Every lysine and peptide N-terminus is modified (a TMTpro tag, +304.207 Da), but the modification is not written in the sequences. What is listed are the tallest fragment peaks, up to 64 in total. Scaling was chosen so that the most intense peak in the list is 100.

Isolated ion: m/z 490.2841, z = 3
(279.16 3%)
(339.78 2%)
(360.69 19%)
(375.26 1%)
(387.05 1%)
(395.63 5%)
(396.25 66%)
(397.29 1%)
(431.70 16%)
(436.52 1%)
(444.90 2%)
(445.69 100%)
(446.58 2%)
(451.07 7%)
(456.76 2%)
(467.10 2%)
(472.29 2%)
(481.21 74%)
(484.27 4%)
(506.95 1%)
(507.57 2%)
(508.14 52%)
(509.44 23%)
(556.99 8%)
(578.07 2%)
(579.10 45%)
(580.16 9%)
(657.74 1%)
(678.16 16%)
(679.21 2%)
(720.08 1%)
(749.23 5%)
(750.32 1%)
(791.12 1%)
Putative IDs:
* DHYAVAGK, confident
PTMs: only the fixed ones
Molecular formula: C54[13C]14H107N13[15N]4O18
Theoretical neutral mass: 1467.8331 Da
Intensity explained: 90%
Cleavages seen: 6 of 7
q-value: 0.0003
Precursor neutral mass: 1467.830 Da
Fragment matches: 279.16: b2²⁺, 360.69: b3²⁺, 396.25: b4²⁺, 445.69: b5²⁺, 451.07: y1, 456.76: y6²⁺, 481.21: b6²⁺, 484.27: precursor-H2O³⁺, 508.14: y2, 509.44: b7²⁺, 556.99: b2, 579.10: y3, 580.16: y3 M+1, 678.16: y4, 679.21: y4 M+1, 749.23: y5, 750.32: y5 M+1

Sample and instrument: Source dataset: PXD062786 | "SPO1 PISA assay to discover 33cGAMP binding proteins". Origin (species): Bacillus phage SPO1. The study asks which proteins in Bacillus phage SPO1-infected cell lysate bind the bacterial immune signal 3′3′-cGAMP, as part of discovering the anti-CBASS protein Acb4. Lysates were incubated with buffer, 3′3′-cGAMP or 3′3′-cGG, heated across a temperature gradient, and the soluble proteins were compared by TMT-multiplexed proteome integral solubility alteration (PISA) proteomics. Experimental condition: material: phage-infected cell lysate; extract: soluble protein after heat treatment (PISA); multiplexed conditions: buffer control, 3′3′-cGAMP 200 µM, 3′3′-cGG 200 µM; heat gradient 48–58 °C. Protein digestion was performed with trypsin. Tandem mass spectra were obtained on Orbitrap Eclipse by means of CID fragmentation. MS2 resolution: low (0.5 m/z tolerance).